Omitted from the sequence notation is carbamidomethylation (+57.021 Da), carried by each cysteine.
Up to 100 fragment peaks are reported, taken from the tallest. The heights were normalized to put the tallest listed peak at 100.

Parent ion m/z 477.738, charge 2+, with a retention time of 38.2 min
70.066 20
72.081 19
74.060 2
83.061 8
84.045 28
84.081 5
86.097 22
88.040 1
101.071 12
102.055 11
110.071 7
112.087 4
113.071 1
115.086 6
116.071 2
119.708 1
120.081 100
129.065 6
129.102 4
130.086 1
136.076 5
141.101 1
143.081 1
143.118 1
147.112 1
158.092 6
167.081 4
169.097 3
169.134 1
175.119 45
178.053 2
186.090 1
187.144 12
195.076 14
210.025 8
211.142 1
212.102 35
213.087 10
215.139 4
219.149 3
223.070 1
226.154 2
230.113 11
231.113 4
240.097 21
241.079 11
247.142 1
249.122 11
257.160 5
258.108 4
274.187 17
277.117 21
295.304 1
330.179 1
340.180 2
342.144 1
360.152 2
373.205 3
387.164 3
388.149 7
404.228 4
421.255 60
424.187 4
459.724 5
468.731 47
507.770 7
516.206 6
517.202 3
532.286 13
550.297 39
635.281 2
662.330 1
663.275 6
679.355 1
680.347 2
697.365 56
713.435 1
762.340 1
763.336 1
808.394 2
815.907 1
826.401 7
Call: QEFEFVR
Posterior probability: 0.99
Mods: none
Monoisotopic mass: 953.4607 Da
Taxon: Amycolatopsis mediterranei
Order taken from the database: none
Fragment matches: 72.081 immonium V; 84.045 immonium E-18; 101.071 a1; 102.055 immonium E; 112.087 immonium R-17; 120.081 immonium F; 158.092 y1-17; 175.119 y1; 219.149 int. FV-28; 230.113 a2; 240.097 b2-18; 241.079 b2-17; 247.142 int. FV; 249.122 int. EF-28; 257.160 y2-17; 258.108 b2; 274.187 y2; 277.117 int. EF; 340.180 y5-18^2; 387.164 b3-18; 388.149 b3-17; 404.228 y3-17; 421.255 y3; 424.187 int. FEF; 468.731 precursor-18^2; 516.206 b4-18; 532.286 y4-18; 550.297 y4; 663.275 b5-18; 679.355 y5-18; 697.365 y5; 762.340 b6-18; 808.394 y6-18; 826.401 y6

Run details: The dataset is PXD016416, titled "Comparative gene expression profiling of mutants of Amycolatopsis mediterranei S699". The sample material stems from Amycolatopsis mediterranei S699. Recorded for this sample: material: cells. The enzyme used for digestion was trypsin. What were the spectra measured on? Q Exactive.